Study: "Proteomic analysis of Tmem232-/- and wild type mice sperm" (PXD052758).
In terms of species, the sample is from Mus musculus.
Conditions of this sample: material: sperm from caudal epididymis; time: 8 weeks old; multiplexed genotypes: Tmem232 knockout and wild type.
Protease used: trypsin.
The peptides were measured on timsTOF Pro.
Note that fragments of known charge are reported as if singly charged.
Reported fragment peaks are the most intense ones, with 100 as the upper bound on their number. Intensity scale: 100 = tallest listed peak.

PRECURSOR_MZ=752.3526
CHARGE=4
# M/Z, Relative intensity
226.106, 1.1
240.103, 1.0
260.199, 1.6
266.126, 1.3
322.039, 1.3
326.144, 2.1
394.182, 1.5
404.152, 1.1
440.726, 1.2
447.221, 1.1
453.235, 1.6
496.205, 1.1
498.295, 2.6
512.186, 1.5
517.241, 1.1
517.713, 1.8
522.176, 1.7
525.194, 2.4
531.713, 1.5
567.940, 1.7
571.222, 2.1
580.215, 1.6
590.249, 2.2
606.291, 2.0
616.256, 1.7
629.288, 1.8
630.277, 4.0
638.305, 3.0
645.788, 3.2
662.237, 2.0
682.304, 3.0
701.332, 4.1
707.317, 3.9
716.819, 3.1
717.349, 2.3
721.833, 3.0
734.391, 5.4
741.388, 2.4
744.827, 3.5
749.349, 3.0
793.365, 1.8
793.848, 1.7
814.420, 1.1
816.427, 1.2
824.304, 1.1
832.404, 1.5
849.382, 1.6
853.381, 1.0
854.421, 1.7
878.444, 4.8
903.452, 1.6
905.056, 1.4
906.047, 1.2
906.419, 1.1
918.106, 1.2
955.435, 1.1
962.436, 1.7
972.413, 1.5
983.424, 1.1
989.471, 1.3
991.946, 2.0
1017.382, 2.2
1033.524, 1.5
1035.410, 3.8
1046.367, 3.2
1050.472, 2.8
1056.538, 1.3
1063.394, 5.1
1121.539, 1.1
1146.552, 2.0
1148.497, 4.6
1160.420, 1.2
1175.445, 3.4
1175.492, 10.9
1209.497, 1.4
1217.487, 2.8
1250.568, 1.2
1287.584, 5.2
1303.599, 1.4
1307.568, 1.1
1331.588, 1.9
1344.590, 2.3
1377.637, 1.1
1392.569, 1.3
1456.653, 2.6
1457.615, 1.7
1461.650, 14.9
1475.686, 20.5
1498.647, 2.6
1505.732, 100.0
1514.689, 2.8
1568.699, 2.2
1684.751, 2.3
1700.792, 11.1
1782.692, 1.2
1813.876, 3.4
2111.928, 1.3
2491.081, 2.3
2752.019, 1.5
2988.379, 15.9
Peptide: QQSNTC(cam)HSHLLPQPQEDQHQDTHLK
Assignment confidence: 90%
PTMs: carbamidomethylation on C6 | Chemical formula: C124H192N42O44S | Mass error: +0.5 ppm | Intensity explained: 23% | Bonds covered: 9 of 24 | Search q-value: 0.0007 | Protein match: Dipeptidase 3 (Dpep3, Q9DA79) | Taxon: Mus musculus
Fragment annotation: 260.20 = y2 | 498.30 = y4 | 741.39 = y6 | 878.44 = y7 | 1121.54 = y9 | 1250.57 = y10 | 1475.69 = y12 | 1700.79 = y14 | 1813.88 = y15 | 629.29 = b16^3 | 989.47 = y8-NH3 | 793.37 = y13-H2O^2 | 793.85 = y13-NH3^2 | 326.14 = b3-H2O | 1063.39 = b9-NH3 | 531.71 = b9-H2O^2 | 1175.49 = b10-H2O | 1514.69 = b13-NH3 | 991.95 = b17-H2O^2 | 2111.93 = b18-NH3 | 2491.08 = b21-H2O | 394.18 = int(QHQ)